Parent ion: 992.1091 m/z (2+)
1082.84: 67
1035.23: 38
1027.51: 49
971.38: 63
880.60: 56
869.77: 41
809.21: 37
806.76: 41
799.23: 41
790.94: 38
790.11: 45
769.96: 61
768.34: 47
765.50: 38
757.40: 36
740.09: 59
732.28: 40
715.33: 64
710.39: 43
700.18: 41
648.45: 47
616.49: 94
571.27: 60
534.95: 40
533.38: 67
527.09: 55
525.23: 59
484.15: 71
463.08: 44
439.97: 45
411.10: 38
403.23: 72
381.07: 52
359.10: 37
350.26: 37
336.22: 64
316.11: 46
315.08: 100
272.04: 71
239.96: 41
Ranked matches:
1) SIAALTTLGLLTLSSIIPAK, 0.60
Annotated peaks: y3+ = 315.08, y7+ = 715.33, b3+ = 272.04

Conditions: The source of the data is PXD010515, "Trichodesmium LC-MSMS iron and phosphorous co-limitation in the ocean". The sample was taken from Trichodesmium erythraeum IMS101. The sample: strain: IMS101. The protein sample was treated with trypsin for digestion. The measurements were made on Orbitrap Fusion. Expect fragment mass errors of up to 0.5 m/z.